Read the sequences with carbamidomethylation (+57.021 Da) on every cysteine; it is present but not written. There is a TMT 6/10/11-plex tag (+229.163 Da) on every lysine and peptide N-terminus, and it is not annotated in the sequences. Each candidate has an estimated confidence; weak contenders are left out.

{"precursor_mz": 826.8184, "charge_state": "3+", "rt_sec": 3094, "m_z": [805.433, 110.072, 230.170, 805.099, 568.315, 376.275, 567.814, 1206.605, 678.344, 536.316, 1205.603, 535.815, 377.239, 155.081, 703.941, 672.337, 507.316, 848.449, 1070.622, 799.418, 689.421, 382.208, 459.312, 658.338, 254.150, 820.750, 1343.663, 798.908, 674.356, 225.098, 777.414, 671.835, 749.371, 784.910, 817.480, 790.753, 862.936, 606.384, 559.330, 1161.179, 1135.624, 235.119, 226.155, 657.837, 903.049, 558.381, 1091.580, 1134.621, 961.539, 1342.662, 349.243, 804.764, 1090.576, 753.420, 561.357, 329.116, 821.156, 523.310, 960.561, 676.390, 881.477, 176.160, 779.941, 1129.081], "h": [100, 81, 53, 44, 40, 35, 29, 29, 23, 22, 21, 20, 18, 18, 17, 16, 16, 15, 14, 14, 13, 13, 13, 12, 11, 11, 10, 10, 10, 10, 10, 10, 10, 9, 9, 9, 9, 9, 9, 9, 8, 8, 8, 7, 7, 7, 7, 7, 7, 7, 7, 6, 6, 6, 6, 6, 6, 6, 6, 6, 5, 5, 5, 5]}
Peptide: TLDDLGLDKELFVNAK
Match probability: 0.90
Mods: only the fixed ones
Monoisotopic mass: 2477.4350 Da
Error: -0.6 ppm
Bond coverage: 6 of 15
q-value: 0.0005
Observed mass: 2477.433 Da
Order taken from the database: T1-D3, L5-D8, K9-E10, L11-V13, N14-A15
Peaks accounted for:
- intact tag, 230.17
- y1, 376.28
- b3, 559.33
- y3, 561.36
- b4, 674.36
- y8^2+, 703.94
- b10^2+, 779.94
- y12^2+, 903.05
- y13^2+, 960.56
Likely also present: FWDVALEDHPGVQM[Oxidation]VMK (3+, m/z 826.10): y2 507.32, y3 606.38, b3 678.34, y4 753.42, b4 777.41, b5 848.45, y5 881.48, b6 961.54, b7 1090.58, y8 1134.62, b8 1205.60, b9 1342.66

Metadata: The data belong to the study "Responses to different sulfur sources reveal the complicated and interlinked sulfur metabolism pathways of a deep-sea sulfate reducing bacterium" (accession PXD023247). This sample is of Oceanidesulfovibrio marinus origin. Sample conditions: run type: fraction series; strain: CS1; material: cells. Proteins were cut into peptides with trypsin. Spectra from Q Exactive Plus, fragmentation method HCD.